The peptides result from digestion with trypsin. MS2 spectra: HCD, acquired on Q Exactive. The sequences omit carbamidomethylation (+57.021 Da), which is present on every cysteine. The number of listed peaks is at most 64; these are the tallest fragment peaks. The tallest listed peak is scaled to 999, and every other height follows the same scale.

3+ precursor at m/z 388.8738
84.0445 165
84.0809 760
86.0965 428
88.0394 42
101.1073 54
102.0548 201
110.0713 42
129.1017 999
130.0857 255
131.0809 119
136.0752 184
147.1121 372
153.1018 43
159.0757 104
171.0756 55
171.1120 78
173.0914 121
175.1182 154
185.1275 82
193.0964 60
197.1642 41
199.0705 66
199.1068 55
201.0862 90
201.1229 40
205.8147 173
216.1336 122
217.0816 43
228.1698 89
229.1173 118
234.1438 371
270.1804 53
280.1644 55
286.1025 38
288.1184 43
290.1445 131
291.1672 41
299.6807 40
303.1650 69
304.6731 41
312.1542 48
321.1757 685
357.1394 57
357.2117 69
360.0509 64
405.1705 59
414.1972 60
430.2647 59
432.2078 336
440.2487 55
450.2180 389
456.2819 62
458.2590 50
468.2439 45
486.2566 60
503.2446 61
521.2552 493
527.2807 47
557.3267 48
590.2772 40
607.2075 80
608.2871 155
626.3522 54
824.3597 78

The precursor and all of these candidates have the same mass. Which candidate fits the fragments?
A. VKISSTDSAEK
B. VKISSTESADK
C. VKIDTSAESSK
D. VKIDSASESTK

Option: C; peptide: VKIDTSAESSK.

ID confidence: 0.99
Labelled peaks: 84.0445: imm E-H2O; 84.0809: imm K-NH3; 86.0965: imm L/I; 88.0394: imm D; 101.1073: imm K; 102.0548: imm E; 129.1017: y1-H2O; 130.0857: y1-NH3; 131.0809: internal SA-CO; 147.1121: y1; 159.0757: internal SA; 173.0914: internal AE-CO; 199.0705: internal DT-H2O; 201.0862: internal AE; 201.1229: internal ID-CO; 216.1336: y2-H2O; 217.0816: internal DT; 228.1698: b2; 229.1173: internal ID; 234.1438: y2; 288.1184: internal SAE; 303.1650: y3-H2O; 321.1757: y3; 357.2117: internal KID; 432.2078: y4-H2O; 450.2180: y4; 456.2819: b4; 458.2590: internal KIDT; 503.2446: y5-H2O; 521.2552: y5; 557.3267: b5; 590.2772: y6-H2O; 608.2871: y6; 626.3522: b6-H2O; 824.3597: y8